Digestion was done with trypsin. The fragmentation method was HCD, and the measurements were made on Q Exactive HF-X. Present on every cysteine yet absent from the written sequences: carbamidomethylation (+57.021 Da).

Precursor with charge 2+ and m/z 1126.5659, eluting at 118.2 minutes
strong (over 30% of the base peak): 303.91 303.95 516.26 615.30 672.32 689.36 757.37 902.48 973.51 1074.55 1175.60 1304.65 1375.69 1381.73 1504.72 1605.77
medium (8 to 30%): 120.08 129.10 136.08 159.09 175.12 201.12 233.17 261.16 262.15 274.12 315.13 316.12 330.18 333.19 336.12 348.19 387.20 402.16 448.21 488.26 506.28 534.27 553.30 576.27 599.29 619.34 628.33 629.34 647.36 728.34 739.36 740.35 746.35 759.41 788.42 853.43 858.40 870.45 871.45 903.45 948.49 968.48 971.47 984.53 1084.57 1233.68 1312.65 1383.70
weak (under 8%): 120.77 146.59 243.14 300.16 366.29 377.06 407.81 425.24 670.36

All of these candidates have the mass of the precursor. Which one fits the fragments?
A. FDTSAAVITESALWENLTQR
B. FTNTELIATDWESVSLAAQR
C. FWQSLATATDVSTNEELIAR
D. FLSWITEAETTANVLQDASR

D, that is, FLSWITEAETTANVLQDASR. The number of matched b and y ions is 1 for A, 1 for B, 1 for C and 20 for D.

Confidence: 99%
Peaks accounted for:
y1 175.12
y2 262.15
y3 333.19
y4 448.21
y5 576.27
y6 689.36
y7 788.42
y8 902.48
y9 973.51
y10 1074.55
y11 1175.60
y12 1304.65
y13 1375.69
y14 1504.72
y15 1605.77
b2 261.16
b3 348.19
b4 534.27
b5 647.36
b8 948.49
b3-H2O 330.18
b4-H2O 516.26
b5-H2O 629.34
a2 233.17
a4 506.28
int LS 201.12
int SW 274.12
int LSW 387.20
int QDAS 402.16
immonium F 120.08
immonium W 159.09